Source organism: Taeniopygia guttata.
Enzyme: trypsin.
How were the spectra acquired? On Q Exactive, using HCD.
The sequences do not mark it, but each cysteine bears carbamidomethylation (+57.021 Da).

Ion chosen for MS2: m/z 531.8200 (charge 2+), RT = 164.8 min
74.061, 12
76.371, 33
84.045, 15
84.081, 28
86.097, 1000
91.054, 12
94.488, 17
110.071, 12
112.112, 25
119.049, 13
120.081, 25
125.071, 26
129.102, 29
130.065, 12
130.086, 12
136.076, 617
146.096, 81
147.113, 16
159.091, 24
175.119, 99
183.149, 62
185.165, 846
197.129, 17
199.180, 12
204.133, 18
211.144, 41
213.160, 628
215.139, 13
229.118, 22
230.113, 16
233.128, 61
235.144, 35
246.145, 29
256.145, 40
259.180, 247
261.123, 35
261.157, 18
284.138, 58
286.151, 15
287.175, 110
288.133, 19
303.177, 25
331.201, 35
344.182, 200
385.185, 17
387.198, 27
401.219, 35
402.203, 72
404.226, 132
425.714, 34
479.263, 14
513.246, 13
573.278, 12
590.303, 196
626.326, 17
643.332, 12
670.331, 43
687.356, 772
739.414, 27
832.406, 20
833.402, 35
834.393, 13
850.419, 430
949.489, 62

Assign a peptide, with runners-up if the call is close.
LPILFFANK
Match probability: 99%

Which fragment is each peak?
84.08,imm. K-NH3
86.10,imm. L/I
120.08,imm. F
129.10,y(1)-H2O
130.09,y(1)-NH3
147.11,y(1)
183.15,a(2)
211.14,b(2)
261.16,y(2)
479.26,y(4)
626.33,y(5)
739.41,y(6)

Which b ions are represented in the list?
b2.